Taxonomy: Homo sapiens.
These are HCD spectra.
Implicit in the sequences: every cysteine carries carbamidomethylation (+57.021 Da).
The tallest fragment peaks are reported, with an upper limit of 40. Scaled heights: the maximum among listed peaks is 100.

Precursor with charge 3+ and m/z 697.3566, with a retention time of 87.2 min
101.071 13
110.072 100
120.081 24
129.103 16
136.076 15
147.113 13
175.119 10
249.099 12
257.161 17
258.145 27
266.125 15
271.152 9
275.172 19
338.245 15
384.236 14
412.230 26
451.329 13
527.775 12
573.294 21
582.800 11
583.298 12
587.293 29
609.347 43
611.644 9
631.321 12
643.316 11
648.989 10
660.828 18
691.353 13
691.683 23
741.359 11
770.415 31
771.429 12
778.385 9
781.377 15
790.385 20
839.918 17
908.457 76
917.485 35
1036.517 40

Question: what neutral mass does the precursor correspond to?
Mass (neutral) 2089.048 Da, computed as (m/z − 1.00728) × 3.

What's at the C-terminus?
That is lysine (K).

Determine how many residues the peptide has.
It has 18 residues.

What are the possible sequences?
* NRLPQPSDQHFTSAVHQK, very high, 99%

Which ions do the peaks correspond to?
147.11 [y1]; 275.17 [y2]; 412.23 [y3]; 770.42 [y7]; 917.49 [y8]; 527.78 [y9++]; 741.36 [y13++]; 271.15 [b2]; 384.24 [b3]; 609.35 [b5]; 908.46 [b8]; 1036.52 [b9]; 587.29 [b10++]; 660.83 [b11++]; 790.39 [b14++]; 839.92 [b15++]; 129.10 [y1-H2O]; 257.16 [y2-H2O]; 258.15 [y2-NH3]; 582.80 [y10-H2O++]; 583.30 [y10-NH3++]; 781.38 [b14-H2O++]; 691.35 [prec-H2O+++]; 691.68 [prec-NH3+++]; 266.13 [internal-QH]; 101.07 [imm Q]; 110.07 [imm H]; 120.08 [imm F]

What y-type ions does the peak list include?
y1, y2, y3, y7, y8, y9 and y13.

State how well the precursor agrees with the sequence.
The expected m/z is 697.3557, making the error +1.3 ppm.

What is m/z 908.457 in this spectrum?
The ion b8 accounts for m/z 908.457: the first 8 residues (NRLPQPSD), charge 1+.

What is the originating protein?
Unconventional myosin-VI (MYO6, Q9UM54), residues 533 to 550.